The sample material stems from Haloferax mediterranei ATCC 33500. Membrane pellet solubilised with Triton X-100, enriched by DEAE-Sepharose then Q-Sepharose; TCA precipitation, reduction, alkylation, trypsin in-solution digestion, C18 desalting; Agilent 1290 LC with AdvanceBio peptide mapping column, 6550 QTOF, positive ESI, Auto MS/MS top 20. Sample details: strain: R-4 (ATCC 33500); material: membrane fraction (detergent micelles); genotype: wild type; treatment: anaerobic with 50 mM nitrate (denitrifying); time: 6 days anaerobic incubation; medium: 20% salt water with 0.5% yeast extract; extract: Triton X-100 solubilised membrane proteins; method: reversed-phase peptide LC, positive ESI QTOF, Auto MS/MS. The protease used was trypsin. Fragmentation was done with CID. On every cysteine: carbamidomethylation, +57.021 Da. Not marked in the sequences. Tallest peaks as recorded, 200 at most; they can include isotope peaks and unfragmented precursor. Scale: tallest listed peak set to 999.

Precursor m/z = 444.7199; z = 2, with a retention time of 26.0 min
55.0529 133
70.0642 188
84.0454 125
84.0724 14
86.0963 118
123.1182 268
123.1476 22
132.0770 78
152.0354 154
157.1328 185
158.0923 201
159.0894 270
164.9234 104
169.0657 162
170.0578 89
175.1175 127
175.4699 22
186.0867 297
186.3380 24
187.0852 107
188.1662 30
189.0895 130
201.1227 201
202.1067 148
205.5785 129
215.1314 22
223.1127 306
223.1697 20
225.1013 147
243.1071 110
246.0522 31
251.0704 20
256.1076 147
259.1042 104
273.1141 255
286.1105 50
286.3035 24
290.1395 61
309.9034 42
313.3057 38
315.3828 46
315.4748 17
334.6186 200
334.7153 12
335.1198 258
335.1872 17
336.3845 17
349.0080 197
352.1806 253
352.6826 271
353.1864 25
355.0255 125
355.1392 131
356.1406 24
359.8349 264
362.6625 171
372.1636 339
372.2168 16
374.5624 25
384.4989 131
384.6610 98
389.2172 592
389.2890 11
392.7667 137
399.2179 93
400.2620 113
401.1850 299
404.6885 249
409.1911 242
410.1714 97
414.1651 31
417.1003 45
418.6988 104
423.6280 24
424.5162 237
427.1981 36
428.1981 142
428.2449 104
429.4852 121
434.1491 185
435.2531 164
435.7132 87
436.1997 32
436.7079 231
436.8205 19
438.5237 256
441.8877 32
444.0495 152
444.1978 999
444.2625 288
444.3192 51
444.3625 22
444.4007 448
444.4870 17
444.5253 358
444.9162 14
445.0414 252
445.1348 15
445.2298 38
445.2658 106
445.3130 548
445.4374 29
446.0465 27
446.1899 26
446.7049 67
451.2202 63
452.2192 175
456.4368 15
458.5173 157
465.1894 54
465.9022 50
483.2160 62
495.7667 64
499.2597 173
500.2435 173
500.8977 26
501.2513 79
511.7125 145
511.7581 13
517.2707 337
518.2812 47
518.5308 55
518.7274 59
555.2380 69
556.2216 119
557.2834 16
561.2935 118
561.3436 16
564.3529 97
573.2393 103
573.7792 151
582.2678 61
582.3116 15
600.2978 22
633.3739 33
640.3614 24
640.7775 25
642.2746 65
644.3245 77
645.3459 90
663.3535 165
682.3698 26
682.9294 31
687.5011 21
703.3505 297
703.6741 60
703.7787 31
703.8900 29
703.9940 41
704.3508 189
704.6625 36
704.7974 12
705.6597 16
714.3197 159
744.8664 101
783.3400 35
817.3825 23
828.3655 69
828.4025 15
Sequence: ANWQVDR
Match confidence: highly likely
Monoisotopic mass: 887.4250 Da | Explained intensity: 22% | Cleavages seen: 6 of 6 | Protein match: Glycerol kinase (glpK, I3R4Z8) | Location: 473-479 | Protein's organism: Haloferax mediterranei | Measured neutral mass: 887.425 Da
Peak identities:
84.0454 → imm Q-NH3
158.0923 → a2
159.0894 → imm W
175.1175 → y1
186.0867 → b2
273.1141 → y2-NH3
290.1395 → y2
352.1806 → y5++
355.1392 → b3-NH3
356.1406 → b3-NH3 isotope
372.1636 → b3
389.2172 → y3
435.7132 → p-H2O++
436.1997 → p-NH3++
499.2597 → y4-H2O
500.2435 → y4-NH3
501.2513 → y4-NH3 isotope
517.2707 → y4
582.2678 → b5-NH3
703.3505 → y5
714.3197 → b6
817.3825 → y6